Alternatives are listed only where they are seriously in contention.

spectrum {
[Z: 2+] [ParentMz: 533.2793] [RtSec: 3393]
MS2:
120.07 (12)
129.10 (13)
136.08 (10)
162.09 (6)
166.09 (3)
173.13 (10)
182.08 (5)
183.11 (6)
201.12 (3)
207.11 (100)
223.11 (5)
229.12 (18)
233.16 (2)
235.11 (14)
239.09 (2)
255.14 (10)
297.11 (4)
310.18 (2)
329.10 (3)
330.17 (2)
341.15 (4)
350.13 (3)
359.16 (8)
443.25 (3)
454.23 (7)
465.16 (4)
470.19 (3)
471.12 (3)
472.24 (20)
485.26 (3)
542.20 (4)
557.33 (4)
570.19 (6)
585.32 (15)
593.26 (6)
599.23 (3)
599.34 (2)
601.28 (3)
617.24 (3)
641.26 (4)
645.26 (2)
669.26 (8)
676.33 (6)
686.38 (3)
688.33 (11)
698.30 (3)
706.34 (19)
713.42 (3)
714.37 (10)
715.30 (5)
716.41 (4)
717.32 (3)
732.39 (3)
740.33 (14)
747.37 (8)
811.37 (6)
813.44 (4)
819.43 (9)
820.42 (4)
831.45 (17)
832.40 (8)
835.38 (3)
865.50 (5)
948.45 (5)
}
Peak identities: 716.41 y6, 831.45 y7 +D, 235.11 b2 +SF, 350.13 b3 +D, 465.16 b4 +D, 593.26 b5 +K, 706.34 b6 +I, 819.43 b7 +L, 229.12 y2-18, 813.44 y7-18, 688.33 b6-18, 207.11 a2, 359.16 int DDK, 472.24 int DDKI
Candidates, best first:
1. SFDDKILEV | very strong
Elemental formula: C48H76N10O17; Theoretical neutral mass: 1064.5390 Da; Mass error: +4.7 ppm; Explained intensity: 47%; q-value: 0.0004; Neutral mass: 1064.544 Da

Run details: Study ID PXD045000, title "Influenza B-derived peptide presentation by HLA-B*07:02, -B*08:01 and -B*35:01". Organism(s): Homo sapiens. The sample: strain: C1R.B*35:01; material: B-lymphoblastoid cells; genotype: transfected with HLA-B*35:01; treatment: uninfected; extract: HLA class I peptides immunopurified with W6/32 antibody; fraction: pool 4. Undigested sample; no protease applied. MS used: Q Exactive.